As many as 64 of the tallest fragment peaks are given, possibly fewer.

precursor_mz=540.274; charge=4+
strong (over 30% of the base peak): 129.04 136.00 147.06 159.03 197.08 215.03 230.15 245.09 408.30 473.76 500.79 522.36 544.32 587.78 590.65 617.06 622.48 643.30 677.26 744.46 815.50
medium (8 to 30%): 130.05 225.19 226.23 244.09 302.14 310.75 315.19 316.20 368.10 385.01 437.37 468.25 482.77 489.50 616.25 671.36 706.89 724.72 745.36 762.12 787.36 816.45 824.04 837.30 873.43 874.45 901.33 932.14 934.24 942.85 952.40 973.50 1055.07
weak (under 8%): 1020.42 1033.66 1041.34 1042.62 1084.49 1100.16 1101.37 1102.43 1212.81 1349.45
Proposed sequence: EIEDAEKYSFMATVTKAPK (confident)
Chemical formula: C96H152N22O32S
Share of listed intensity explained: 43%
Cleavages seen: 10 of 18
Source protein: S-adenosylhomocysteine hydrolase-like protein 1 (Ahcyl1, Q80SW1)
Position in protein: 21-39
Organism: Mus musculus
Measured neutral mass: 2157.067 Da
Order not shown by the fragments: I2-Y8, S9-F10, T15-K16
Peak labels: y1-H2O (129.04) | immonium Y (136.00) | y1 (147.06) | a2 (215.03) | b2-H2O (225.19) | y2 (244.09) | y3 (315.19) | y9+++ (316.20) | b7++ or y8++ (408.30) | y9++ (473.76) | y5 (544.32) | y11++ (590.65) | y6 (643.30) | y18+++ (677.26) | y7 (744.46) | y7 M+1 (745.36) | a7 (787.36) | y8 (815.50) | y8 M+1 (816.45)

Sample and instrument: The sample analysed here came from Mus musculus. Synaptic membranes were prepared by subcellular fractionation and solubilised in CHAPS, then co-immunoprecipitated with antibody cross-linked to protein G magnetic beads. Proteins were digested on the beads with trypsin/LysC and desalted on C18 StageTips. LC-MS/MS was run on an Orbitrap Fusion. The proteins underwent trypsin digestion. The peptide ions were fragmented by HCD; the mass spectrometer was Orbitrap Fusion. Fragment m/z values are accurate only to about 0.5.